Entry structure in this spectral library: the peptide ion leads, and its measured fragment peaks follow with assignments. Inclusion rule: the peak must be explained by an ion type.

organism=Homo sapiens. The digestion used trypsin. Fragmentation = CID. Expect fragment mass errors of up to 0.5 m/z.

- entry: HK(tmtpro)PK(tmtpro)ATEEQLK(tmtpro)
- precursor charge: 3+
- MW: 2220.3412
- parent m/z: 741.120
mass/charge;height;label
451.30;92;y1
570.42;245;b2
571.50;62;b2 M+1
585.88;65;b5²⁺
636.63;112;b6²⁺
675.44;58;y3-NH3
692.56;60;y3
695.68;314;y10³⁺
700.95;122;b7²⁺
765.58;113;b8²⁺
821.57;79;y4
826.68;999;y9²⁺
829.72;79;b9²⁺
886.23;148;b10²⁺
1033.86;625;y10-H2O²⁺
How sure: 0.99